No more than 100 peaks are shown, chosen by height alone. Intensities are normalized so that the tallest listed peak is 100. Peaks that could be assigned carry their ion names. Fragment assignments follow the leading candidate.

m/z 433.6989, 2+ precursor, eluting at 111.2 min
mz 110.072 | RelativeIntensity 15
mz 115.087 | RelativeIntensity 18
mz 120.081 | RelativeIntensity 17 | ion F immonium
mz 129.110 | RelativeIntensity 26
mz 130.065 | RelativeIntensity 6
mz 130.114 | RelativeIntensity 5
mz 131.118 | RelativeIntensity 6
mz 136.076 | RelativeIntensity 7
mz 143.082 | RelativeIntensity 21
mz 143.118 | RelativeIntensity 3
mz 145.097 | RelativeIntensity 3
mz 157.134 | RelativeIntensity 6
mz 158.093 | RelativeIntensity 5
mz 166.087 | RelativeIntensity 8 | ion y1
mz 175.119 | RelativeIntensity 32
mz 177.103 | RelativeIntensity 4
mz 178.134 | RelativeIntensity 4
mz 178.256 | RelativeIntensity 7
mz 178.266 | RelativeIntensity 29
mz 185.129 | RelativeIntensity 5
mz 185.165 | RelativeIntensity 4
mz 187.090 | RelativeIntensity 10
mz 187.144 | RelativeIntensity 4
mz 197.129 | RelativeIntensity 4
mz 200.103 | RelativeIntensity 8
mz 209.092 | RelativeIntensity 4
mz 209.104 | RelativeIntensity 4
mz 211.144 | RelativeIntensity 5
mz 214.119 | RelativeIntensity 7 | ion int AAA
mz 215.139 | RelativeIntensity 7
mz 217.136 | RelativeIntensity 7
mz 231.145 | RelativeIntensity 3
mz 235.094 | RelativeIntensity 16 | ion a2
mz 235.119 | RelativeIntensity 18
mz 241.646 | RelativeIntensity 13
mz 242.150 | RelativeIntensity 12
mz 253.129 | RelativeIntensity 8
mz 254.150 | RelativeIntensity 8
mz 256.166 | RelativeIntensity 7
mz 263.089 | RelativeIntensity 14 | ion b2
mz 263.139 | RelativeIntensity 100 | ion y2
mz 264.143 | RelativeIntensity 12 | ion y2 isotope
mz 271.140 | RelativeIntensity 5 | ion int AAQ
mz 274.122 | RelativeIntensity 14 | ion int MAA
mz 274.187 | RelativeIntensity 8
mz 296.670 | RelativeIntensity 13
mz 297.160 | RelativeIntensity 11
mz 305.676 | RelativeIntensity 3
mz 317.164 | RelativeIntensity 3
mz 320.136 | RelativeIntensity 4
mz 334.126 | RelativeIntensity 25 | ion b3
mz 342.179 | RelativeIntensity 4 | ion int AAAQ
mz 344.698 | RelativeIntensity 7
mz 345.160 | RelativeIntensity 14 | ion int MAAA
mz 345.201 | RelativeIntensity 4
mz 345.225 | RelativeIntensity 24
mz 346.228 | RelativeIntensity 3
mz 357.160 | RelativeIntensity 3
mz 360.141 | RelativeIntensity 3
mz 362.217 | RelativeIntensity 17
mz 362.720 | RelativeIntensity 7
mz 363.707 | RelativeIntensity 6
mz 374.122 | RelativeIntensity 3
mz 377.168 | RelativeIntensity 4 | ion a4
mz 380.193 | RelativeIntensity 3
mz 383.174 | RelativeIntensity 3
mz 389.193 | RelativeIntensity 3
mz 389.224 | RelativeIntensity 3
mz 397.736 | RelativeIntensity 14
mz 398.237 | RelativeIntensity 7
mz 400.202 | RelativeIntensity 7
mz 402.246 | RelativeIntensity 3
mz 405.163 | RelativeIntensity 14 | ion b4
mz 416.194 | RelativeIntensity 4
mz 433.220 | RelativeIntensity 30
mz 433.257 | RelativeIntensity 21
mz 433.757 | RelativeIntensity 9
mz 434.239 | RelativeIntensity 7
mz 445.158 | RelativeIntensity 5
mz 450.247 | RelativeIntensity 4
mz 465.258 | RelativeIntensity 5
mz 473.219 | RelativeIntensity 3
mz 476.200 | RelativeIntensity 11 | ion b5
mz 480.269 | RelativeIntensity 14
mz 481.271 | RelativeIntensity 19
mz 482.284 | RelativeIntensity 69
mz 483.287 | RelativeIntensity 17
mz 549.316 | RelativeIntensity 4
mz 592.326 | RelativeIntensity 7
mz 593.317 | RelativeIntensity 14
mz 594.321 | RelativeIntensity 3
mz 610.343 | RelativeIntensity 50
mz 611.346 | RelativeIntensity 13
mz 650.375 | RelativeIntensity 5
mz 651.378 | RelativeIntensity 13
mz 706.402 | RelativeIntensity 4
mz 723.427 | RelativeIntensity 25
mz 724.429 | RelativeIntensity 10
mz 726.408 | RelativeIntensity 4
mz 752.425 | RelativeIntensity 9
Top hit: MMAAAQPF - 98%
Chemical formula: C38H59N9O10S2
Calculated mass: 865.3826 Da
Intensity explained: 24%
Bonds covered: 6 of 7
Protein match: Vitamin B12-dependent ribonucleotide reductase (nrd, Q2K9D8)
Location: 869-876
Species: Rhizobium etli
Termini: one end was not made by the enzyme
Stretches of unproven order: none

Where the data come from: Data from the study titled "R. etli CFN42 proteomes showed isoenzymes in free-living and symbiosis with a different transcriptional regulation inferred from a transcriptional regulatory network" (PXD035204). The origin of the sample is Rhizobium etli CFN 42. Recorded for this sample: strain: CFN42; material: free-living cells; setting: free-living culture; time: 6 h growth; medium: minimal medium with ammonium chloride and succinate. Peptides were produced with trypsin as the protease. Mass spectrometer LTQ, fragmentation HCD.